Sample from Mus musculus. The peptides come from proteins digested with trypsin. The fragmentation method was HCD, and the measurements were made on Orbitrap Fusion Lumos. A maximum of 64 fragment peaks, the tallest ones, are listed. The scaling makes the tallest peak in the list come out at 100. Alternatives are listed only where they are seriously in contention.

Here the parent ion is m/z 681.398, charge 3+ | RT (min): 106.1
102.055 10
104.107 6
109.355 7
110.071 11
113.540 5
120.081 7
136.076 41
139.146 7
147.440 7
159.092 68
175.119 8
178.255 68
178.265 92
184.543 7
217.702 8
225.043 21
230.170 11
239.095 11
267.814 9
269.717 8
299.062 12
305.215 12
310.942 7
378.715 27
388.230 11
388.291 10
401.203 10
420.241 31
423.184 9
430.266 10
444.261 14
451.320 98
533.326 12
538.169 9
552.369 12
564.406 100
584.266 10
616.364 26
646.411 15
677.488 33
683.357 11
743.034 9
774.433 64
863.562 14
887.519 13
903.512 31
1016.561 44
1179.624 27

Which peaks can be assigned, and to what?
451.32,y1 +K[TMTpro]
564.41,y2 +I
677.49,y3 +I
863.56,y4 +W
420.24,b1 +[TMTpro]-D
616.36,b3 +PV
774.43,b5 +TG
887.52,b6 +I
1016.56,b7 +E
1179.62,b8 +Y
401.20,int. TGIE
102.06,imm. E
136.08,imm. Y
159.09,imm. W
305.22,tag ion

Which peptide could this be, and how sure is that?
[TMTpro]-DPVTGIEYWIIK[TMTpro]
Certainty: confident